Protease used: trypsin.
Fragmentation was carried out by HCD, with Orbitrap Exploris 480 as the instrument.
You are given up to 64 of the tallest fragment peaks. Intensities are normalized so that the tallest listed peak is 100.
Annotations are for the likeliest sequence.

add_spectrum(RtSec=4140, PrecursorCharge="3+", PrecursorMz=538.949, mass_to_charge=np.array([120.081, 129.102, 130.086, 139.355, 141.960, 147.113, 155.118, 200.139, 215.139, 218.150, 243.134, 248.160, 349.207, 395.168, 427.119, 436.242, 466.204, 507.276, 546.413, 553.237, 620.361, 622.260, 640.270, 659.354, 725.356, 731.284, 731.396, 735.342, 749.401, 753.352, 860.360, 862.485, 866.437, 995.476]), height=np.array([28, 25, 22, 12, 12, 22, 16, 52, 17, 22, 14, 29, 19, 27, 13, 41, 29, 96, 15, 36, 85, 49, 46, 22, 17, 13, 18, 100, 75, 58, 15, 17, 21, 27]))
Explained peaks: 735.34 is b7-H2O | 507.28 is y5 | 620.36 is y6 | 749.40 is y7 | 753.35 is b7 | 622.26 is b6-H2O | 640.27 is b6 | 436.24 is y4 | 553.24 is b5 | 466.20 is b4 | 248.16 is y2 | 995.48 is b9 | 395.17 is b3 | 129.10 is y1-H2O | 147.11 is y1 | 130.09 is y1-NH3 | 866.44 is b8 | 349.21 is y3 | 731.40 is y7-H2O | 725.36 is a7 | 862.49 is y8 | 215.14 is internal-LE-CO | 243.13 is internal-LE
Interpretation: (+57.02)-AEHASSLLELASTTK [likely]; alternatively AEH(+57.02)ASSLLELASTTK [unlikely]
The fragments leave the site open.
Neutral mass: 1613.825 Da